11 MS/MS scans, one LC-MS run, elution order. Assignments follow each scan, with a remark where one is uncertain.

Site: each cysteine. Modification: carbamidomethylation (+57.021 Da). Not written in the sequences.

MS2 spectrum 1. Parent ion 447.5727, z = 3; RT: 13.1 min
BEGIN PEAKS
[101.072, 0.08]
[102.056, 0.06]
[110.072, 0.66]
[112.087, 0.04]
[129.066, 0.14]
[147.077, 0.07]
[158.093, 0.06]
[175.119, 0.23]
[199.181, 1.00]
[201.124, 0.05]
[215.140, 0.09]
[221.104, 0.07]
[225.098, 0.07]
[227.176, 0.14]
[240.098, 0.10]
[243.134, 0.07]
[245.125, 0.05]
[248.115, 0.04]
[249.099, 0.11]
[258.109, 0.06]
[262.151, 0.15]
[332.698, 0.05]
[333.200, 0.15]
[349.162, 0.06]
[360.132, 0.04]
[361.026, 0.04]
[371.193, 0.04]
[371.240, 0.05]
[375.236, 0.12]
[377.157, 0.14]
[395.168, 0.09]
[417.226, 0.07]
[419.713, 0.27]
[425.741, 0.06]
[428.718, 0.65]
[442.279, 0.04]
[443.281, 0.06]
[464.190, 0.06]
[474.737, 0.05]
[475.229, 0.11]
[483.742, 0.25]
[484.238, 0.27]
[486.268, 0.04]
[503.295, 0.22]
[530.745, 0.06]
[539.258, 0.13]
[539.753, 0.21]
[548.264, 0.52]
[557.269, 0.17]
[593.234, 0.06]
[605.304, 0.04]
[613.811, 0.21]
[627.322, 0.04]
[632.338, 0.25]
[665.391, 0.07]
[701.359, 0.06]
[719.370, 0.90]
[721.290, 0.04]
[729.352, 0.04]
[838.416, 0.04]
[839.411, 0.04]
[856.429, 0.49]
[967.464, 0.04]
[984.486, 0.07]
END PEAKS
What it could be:
- LIEQHSEQLSR isolated at M+1: 99%
Source protein: RsbT co-antagonist protein RsbRD N-terminal domain-containing protein (NITINOP_2676, A0A0S4KW83) | Observed mass: 1339.696 Da (M+1 peak)
Peaks accounted for: immonium Q (101.072), immonium E (102.056), immonium H (110.072), immonium R-NH3 (112.087), y1-NH3 (158.093), y1 (175.119), a2 (199.181), internal LS (201.124), internal IE-CO (215.140), internal HS (225.098), b2 (227.176), internal EQ-H2O (240.098), internal IE (243.134), y2-NH3 (245.125), internal EQ (258.109), y2 (262.151), internal IEQ (371.193), y3 (375.236), internal EQH-H2O (377.157), internal EQH (395.168), y7-H2O++ (419.713), y7++ (428.718), y8-H2O++ (483.742), y8-NH3++ (484.238), y4-NH3 (486.268), y4 (503.295), y9-H2O++ (548.264), y9++ (557.269), y10++ (613.811), y5 (632.338), y6-H2O (701.359), y6 (719.370), y7-H2O (838.416), y7 (856.429), y8-NH3 (967.464), y8 (984.486)

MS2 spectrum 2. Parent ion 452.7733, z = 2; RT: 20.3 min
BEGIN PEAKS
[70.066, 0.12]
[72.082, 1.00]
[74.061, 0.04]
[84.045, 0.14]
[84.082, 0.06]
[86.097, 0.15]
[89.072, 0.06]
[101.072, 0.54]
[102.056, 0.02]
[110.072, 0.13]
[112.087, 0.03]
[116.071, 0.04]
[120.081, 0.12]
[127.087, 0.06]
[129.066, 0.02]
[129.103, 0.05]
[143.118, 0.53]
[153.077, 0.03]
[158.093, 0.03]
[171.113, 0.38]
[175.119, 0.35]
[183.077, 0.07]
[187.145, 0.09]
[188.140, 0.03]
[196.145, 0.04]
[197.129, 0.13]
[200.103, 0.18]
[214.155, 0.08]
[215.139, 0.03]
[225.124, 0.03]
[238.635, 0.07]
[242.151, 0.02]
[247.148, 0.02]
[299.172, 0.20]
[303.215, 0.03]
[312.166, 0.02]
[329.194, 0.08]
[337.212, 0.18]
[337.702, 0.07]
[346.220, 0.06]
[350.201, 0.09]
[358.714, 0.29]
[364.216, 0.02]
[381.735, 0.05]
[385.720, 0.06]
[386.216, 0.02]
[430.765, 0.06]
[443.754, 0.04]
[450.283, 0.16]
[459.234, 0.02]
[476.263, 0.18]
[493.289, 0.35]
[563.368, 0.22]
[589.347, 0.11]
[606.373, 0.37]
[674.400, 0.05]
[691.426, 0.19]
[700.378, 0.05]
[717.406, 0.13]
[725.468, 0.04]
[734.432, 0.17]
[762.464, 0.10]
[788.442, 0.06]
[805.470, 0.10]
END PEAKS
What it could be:
- VAQIFK[Carbamyl]R: 90%
Source protein: 2-oxoglutarate:ferredoxin oxidoredutase delta subunit (forD, A0A0S4KN86) | Observed mass: 903.532 Da
Peaks accounted for: immonium V (72.082), immonium Q-NH3 (84.045), immonium L/I (86.097), immonium Q (101.072), immonium R-NH3 (112.087), immonium F (120.081), a2 (143.118), y1-NH3 (158.093), b2 (171.113), y1 (175.119), internal AQ (200.103), internal QI-CO (214.155), internal QI (242.151), b3 (299.172), y2-NH3 (329.194), y2 (346.220), y3-NH3 (476.263), y3 (493.289), y4-NH3 (589.347), y4 (606.373), y5-NH3 (717.406), y5 (734.432), y6-NH3 (788.442), y6 (805.470)

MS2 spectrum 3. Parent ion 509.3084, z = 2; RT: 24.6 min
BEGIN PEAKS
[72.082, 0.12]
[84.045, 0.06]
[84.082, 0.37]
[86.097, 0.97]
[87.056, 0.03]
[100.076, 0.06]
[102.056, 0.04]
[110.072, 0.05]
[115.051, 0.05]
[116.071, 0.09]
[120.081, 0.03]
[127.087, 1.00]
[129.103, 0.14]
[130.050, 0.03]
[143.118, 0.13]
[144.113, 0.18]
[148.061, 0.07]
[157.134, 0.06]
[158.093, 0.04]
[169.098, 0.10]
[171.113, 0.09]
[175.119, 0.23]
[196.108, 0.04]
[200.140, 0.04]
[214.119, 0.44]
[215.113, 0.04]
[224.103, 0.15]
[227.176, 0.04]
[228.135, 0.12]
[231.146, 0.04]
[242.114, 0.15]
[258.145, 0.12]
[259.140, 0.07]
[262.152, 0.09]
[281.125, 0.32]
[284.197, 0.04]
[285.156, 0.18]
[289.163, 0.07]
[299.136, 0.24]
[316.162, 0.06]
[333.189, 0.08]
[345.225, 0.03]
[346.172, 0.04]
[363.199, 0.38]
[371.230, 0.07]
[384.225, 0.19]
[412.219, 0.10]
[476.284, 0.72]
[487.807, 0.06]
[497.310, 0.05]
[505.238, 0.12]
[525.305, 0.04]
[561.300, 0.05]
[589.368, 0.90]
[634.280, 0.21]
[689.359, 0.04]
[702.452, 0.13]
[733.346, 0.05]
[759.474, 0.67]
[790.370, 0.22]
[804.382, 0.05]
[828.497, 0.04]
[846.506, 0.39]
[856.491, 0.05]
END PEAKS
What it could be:
- [Carbamyl]-KSGLLLTSR: 45%
- K[Carbamyl]SGLLLTSR: 45%
Source protein: Beta sliding clamp (dnaN, A0A0S4KQC7) | Observed mass: 1016.602 Da
Peaks accounted for for the leading candidate: immonium K-NH3 (84.082), immonium L/I (86.097), internal GL-CO (143.118), a1 (144.113), y1-NH3 (158.093), internal GL (171.113), y1 (175.119), internal LL (227.176), a2 (231.146), b2-NH3 (242.114), internal SGL (258.145), b2 (259.140), y2 (262.152), internal GLL (284.197), b3-NH3 (299.136), b3 (316.162), y3-NH3 (346.172), y3 (363.199), internal SGLL (371.230), b4-NH3 (412.219), y4 (476.284), b5-NH3 (525.305), y5 (589.368), y6 (702.452), y7 (759.474), y8-H2O (828.497), y8 (846.506)

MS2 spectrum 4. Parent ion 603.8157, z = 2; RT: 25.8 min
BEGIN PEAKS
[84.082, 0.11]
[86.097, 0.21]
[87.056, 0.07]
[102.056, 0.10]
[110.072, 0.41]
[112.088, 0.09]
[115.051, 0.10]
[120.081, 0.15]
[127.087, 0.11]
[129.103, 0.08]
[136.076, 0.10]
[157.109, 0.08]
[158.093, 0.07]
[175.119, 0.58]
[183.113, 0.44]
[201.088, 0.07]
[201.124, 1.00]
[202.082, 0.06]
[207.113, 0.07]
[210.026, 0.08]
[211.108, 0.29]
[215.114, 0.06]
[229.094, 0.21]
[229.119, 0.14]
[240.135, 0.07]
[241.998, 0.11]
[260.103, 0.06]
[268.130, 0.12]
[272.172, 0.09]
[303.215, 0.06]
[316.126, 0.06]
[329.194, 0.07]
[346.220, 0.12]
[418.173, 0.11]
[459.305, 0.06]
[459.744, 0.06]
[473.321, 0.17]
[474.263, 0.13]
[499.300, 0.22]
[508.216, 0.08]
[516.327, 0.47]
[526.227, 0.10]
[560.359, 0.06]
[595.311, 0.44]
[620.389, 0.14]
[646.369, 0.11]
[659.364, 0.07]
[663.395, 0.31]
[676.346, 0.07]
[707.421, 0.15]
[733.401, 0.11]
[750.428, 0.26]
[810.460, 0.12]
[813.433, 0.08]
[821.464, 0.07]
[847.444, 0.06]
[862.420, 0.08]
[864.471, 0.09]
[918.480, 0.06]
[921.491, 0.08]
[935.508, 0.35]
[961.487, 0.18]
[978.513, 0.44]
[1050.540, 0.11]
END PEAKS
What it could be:
- EVGGNSFGLK[Carbamyl]R: 90%
Source protein: Amidohydrolase (NITINOP_2052, A0A0S4KUP1) | Observed mass: 1205.617 Da
Peaks accounted for: immonium L/I (86.097), immonium N (87.056), a1 (102.056), immonium R-NH3 (112.088), internal GG (115.051), immonium F (120.081), y1-H2O (157.109), y1-NH3 (158.093), y1 (175.119), a2 (201.124), internal NS (202.082), b2-H2O (211.108), internal GGN (229.094), b2 (229.119), b3-H2O (268.130), internal GGNS (316.126), y2-NH3 (329.194), y2 (346.220), y3 (459.305), y4-NH3 (499.300), y4 (516.327), b6-H2O (526.227), y5-NH3 (646.369), y5 (663.395), y6-NH3 (733.401), y6 (750.428), y7-NH3 (847.444), y7 (864.471), y8 (921.491), y9-NH3 (961.487), y9 (978.513)

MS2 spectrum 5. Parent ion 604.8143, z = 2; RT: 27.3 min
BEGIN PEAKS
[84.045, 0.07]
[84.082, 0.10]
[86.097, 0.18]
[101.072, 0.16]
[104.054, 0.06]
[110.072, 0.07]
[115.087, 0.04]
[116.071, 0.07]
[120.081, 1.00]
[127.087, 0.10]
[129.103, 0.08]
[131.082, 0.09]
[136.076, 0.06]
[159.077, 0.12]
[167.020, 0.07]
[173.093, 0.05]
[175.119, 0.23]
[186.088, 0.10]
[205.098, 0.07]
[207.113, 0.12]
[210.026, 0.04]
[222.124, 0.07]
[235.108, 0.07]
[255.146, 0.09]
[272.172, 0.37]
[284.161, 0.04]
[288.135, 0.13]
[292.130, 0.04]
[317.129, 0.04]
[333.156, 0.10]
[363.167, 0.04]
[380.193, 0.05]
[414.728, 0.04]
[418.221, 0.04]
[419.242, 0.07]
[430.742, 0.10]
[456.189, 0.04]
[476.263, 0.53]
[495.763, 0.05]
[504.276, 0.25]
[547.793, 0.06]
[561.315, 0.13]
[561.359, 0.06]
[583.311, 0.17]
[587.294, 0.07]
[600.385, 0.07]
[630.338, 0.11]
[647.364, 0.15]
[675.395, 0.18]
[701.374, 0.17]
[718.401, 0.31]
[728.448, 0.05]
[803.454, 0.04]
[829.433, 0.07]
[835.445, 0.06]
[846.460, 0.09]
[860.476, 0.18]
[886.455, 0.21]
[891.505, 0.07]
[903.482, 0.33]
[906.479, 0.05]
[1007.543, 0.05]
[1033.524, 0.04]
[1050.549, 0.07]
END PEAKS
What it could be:
- ASFGQAK[Carbamyl]GFPR: 90%
Source protein: Glucose-6-phosphate isomerase (NITINOP_0912, A0A0S4KQ44) | Observed mass: 1207.614 Da
Peaks accounted for: immonium Q-NH3 (84.045), immonium Q (101.072), immonium F (120.081), a2 (131.082), b2 (159.077), y1 (175.119), internal GQ (186.088), internal FG (205.098), internal SF-CO (207.113), internal SF (235.108), y2-NH3 (255.146), y2 (272.172), b3-H2O (288.135), internal SFG (292.130), internal FGQ (333.156), b4 (363.167), y3 (419.242), y4 (476.263), y5-NH3 (630.338), y5 (647.364), y6-NH3 (701.374), y6 (718.401), y7-NH3 (829.433), y7 (846.460), y8-NH3 (886.455), y8 (903.482), y9-NH3 (1033.524), y9 (1050.549)

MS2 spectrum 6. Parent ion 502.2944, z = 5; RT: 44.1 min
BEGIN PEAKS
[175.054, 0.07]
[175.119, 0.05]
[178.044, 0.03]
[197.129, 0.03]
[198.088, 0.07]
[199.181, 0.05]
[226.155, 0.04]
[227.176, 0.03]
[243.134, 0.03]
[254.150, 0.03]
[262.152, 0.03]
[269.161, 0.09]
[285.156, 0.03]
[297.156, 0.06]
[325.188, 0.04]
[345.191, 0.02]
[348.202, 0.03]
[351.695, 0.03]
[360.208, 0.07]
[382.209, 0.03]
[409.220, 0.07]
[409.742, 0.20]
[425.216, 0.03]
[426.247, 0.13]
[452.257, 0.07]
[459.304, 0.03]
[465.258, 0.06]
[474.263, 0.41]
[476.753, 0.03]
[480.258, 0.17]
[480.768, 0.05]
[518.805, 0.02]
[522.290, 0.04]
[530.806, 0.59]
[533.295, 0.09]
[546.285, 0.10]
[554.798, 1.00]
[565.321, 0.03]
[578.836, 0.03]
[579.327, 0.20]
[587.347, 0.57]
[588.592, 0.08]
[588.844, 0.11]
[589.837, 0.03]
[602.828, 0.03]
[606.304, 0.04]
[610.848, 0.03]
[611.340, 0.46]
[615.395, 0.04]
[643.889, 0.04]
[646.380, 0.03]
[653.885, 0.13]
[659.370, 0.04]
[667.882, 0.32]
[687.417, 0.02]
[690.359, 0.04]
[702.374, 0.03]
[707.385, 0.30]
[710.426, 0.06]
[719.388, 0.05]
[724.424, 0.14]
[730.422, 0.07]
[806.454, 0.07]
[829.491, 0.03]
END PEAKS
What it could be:
- [Carbamyl]-IAADRLRPGDIILLEVHRPGPR: 35%
Observed mass: 2506.436 Da
Peaks accounted for: y1 (175.119), internal II-CO (199.181), internal II (227.176), internal LE (243.134), y6-NH3++ (351.695), y6++ (360.208), y4-NH3 (409.220), y7++ (409.742), y4 (426.247), y8-H2O++ (465.258), y8++ (474.263), y9-NH3++ (522.290), y9++ (530.806), b10-NH3++ (546.285), b10++ (554.798), y5-NH3 (565.321), y10-NH3++ (578.836), y10++ (587.347), b11-NH3++ (602.828), b11++ (611.340), y11++ (643.889), b12-NH3++ (659.370), b12++ (667.882), b13++ (724.424)

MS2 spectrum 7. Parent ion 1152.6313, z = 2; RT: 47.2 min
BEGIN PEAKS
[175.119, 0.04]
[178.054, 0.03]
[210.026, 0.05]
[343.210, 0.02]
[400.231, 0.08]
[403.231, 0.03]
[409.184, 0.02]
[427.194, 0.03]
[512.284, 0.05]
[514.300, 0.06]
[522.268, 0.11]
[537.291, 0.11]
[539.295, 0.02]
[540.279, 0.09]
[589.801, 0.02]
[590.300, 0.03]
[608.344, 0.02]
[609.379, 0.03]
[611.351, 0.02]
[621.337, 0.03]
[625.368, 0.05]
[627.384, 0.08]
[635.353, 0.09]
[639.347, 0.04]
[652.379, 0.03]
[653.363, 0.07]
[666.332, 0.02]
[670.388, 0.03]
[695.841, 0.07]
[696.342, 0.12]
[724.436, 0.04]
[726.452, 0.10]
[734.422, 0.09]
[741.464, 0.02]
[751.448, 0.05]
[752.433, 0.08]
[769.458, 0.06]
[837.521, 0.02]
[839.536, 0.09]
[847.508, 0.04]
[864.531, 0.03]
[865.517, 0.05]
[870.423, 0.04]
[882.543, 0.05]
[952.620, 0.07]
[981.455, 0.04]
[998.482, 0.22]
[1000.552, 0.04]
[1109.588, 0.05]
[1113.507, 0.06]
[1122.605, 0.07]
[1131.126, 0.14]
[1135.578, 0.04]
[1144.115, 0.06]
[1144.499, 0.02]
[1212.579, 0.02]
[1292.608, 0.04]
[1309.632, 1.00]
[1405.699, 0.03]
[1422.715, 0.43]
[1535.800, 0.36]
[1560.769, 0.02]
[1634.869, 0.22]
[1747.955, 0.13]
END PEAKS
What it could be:
- LGGTGK[Carbamyl]LVILPVDQGFEHGPAR: 85%
Source protein: fructose-bisphosphate aldolase (fbaB, A0A0S4KUF4) | Observed mass: 2303.248 Da
Peaks accounted for: y1 (175.119), y3 (343.210), y4 (400.231), y5 (537.291), b6-H2O (539.295), b6-NH3 (540.279), b7-H2O (652.379), b7-NH3 (653.363), y6 (666.332), b7 (670.388), a8 (741.464), b8-H2O (751.448), b8-NH3 (752.433), b8 (769.458), b9-H2O (864.531), b9-NH3 (865.517), y8 (870.423), b9 (882.543), y9-NH3 (981.455), y9 (998.482), y10 (1113.507), parent-NH3++ (1144.115), y11 (1212.579), y12-NH3 (1292.608), y12 (1309.632), y13-NH3 (1405.699), y13 (1422.715), y14 (1535.800), y15 (1634.869), y16 (1747.955)

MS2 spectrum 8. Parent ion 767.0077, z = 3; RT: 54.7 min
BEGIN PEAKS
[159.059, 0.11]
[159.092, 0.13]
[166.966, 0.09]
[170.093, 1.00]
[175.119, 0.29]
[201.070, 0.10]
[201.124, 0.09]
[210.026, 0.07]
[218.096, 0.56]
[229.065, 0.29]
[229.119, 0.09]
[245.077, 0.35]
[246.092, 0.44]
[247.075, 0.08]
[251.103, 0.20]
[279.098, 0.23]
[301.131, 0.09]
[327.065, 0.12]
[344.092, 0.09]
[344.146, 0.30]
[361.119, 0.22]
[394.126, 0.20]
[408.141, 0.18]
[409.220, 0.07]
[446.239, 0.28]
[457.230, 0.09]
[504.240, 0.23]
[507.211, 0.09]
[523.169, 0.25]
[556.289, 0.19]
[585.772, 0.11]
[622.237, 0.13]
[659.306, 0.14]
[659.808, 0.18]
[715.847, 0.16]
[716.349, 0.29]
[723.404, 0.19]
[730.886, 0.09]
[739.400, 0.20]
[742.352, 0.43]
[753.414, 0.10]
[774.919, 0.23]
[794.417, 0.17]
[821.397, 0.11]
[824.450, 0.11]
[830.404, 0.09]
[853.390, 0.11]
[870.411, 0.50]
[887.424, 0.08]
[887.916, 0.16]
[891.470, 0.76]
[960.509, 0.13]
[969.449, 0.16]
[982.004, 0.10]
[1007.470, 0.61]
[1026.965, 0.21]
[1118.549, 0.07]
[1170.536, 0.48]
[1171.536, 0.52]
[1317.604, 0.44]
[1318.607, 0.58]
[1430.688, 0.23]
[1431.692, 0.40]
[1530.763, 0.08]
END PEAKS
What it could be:
- NMDYDEVLFYHQGEFFSR isolated at M+2: 99%
Source protein: Putative dioxygenase VC_1345 (NITINOP_0952, A0A0S4KNI7) | Observed mass: 2298.001 Da (M+2 peak)
Peaks accounted for: y1 (175.119), a2 (218.096), b2-NH3 (229.065), b2 (246.092), b3-NH3 (344.092), internal DEV (344.146), b3 (361.119), internal DYD (394.126), internal YDE (408.141), y3 (409.220), internal DEVL (457.230), y8++ (504.240), internal YDEV (507.211), internal DYDE (523.169), y4 (556.289), y9++ (585.772), y10++ (659.306), y10++ isotope (659.808), y11++ (715.847), y11++ isotope (716.349), y6 (742.352), y13-NH3++ (821.397), y7-NH3 (853.390), y7 (870.411), y14++ (887.424), y8 (1007.470), y9 (1170.536), y9 isotope (1171.536), y10 (1317.604), y10 isotope (1318.607), y11 (1430.688), y11 isotope (1431.692)

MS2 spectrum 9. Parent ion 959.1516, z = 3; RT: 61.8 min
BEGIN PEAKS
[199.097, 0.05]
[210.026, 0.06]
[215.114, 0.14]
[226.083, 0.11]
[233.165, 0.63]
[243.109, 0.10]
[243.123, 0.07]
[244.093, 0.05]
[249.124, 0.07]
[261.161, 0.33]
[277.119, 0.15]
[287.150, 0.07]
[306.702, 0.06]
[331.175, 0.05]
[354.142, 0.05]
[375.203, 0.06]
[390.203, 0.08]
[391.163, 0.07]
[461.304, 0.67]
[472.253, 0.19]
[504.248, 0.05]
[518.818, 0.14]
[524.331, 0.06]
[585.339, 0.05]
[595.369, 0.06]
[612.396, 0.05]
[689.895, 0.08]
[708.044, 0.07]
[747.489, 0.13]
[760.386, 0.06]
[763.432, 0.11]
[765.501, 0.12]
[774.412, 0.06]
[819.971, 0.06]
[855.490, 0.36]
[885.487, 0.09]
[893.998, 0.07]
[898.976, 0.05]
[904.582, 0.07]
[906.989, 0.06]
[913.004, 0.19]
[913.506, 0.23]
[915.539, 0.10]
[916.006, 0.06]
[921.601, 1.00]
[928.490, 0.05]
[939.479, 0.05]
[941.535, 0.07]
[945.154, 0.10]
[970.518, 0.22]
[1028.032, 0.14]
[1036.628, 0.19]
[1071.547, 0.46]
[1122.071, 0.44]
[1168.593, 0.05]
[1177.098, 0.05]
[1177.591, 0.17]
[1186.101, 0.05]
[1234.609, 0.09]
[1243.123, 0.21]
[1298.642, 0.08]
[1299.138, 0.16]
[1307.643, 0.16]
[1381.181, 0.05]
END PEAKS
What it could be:
- IFENQTSDDDALFNLDDPLVAPLRR isolated at M+1: 99%
Source protein: UDP-N-acetylmuramoylalanine--D-glutamate ligase (murD, A0A0S4KQ41) | Observed mass: 2874.433 Da (M+1 peak)
Peaks accounted for: internal NQ-CO (215.114), internal EN-H2O (226.083), a2 (233.165), internal NQ (243.109), internal EN (244.093), internal FE-CO (249.124), b2 (261.161), internal FE (277.119), y5++ (306.702), internal LFN (375.203), b3 (390.203), internal FEN (391.163), y8++ (461.304), b4 (504.248), y9++ (518.818), y4-NH3 (524.331), y5-NH3 (595.369), y5 (612.396), y12++ (689.895), y13++ (763.432), y14++ (819.971), y15++ (855.490), y8-NH3 (904.582), y16++ (913.004), y16++ isotope (913.506), y8 (921.601), y17++ (970.518), y18++ (1028.032), y9 (1036.628), y19++ (1071.547), y20++ (1122.071), y21-H2O++ (1177.098), y21-NH3++ (1177.591), y21++ (1186.101), y22-NH3++ (1234.609), y22++ (1243.123), y23-H2O++ (1298.642), y23-NH3++ (1299.138), y23++ (1307.643), y24++ (1381.181)

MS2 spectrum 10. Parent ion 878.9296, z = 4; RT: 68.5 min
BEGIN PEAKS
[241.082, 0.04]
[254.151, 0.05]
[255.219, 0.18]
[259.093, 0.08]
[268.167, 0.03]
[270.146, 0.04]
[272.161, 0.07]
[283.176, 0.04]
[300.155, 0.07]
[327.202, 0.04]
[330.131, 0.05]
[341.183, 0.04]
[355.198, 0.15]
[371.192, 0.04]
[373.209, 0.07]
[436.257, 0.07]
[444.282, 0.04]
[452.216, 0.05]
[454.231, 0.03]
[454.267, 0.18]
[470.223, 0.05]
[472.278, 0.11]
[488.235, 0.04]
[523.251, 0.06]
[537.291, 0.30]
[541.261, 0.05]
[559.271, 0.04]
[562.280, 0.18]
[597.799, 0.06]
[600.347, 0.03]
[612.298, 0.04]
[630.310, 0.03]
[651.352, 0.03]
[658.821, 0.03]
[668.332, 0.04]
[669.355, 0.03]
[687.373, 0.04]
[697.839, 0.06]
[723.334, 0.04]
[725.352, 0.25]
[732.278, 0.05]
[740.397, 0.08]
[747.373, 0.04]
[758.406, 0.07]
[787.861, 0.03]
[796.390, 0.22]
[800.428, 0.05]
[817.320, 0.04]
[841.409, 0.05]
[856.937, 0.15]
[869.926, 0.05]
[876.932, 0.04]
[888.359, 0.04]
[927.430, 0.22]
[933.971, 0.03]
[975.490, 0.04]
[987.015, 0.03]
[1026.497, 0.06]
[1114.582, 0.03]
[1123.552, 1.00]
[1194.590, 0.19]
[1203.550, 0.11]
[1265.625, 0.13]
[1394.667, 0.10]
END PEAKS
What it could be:
- TVATVSQASENDLEEAIASTVEAAPVMAGMPGHAR isolated at M+2: 99%
Source protein: Lactaldehyde dehydrogenase (NITINOP_0497, A0A0S4KLY7) | Observed mass: 3511.689 Da (M+2 peak)
Peaks accounted for: internal EE-H2O (241.082), b3-H2O (254.151), internal EE (259.093), internal APV (268.167), b3 (272.161), internal VEA (300.155), internal EEA (330.131), b4-H2O (355.198), internal VEAA (371.192), b4 (373.209), a5 (444.282), b5-H2O (454.267), b5 (472.278), y5 (537.291), y11++ (562.280), y12++ (597.799), y6 (668.332), b7-H2O (669.355), b7 (687.373), y14++ (697.839), y7 (725.352), b8-H2O (740.397), y15++ (747.373), b8 (758.406), y8 (796.390), y17++ (841.409), y18++ (876.932), y9 (927.430), y10 (1026.497), y11 (1123.552), y12 (1194.590), b12 (1203.550), y13 (1265.625), y14 (1394.667)

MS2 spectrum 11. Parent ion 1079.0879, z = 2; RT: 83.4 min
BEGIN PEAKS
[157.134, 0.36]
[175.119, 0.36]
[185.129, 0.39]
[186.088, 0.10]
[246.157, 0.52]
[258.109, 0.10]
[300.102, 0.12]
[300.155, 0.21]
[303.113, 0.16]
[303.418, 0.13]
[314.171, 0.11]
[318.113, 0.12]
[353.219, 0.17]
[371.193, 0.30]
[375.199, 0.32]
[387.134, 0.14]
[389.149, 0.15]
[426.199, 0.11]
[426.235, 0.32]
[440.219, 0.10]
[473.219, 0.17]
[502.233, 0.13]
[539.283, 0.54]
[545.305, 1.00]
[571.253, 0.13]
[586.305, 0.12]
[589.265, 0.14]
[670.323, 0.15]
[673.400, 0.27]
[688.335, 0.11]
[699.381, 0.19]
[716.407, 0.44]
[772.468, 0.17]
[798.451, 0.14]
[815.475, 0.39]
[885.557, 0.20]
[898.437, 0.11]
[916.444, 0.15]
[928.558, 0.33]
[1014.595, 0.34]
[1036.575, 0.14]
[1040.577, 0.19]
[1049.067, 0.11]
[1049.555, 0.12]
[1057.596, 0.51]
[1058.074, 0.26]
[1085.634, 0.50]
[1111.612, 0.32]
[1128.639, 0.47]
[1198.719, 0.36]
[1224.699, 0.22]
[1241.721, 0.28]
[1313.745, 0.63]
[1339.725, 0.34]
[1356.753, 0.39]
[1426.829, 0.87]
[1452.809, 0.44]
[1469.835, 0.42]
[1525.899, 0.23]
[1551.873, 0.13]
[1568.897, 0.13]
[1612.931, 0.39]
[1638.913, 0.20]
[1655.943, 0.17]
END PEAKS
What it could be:
- AIEGMSVLDLAELVK[Carbamyl]GLEAR: 90%
Source protein: Multifunctional fusion protein (rplJL, A0A0S4KU30) | Observed mass: 2156.161 Da
Peaks accounted for: a2 (157.134), y1 (175.119), b2 (185.129), y2 (246.157), internal EGM-H2O (300.102), internal IEG (300.155), b3 (314.171), internal EGM (318.113), b4 (371.193), y3 (375.199), b5 (502.233), y5 (545.305), b6-H2O (571.253), b6 (589.265), b7-H2O (670.323), b7 (688.335), y6-NH3 (699.381), y6 (716.407), y7-NH3 (798.451), y7 (815.475), b9-H2O (898.437), b9 (916.444), y8 (928.558), y9-NH3 (1040.577), y9 (1057.596), y10-NH3 (1111.612), y10 (1128.639), y11-NH3 (1224.699), y11 (1241.721), y12-NH3 (1339.725), y12 (1356.753), y13-NH3 (1452.809), y13 (1469.835), y14-NH3 (1551.873), y14 (1568.897), y15-NH3 (1638.913), y15 (1655.943)

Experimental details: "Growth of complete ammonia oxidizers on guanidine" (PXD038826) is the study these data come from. Origin (species): Candidatus Nitrospira inopinata. enzyme=trypsin. Mass spectrometer Q Exactive HF, fragmentation HCD.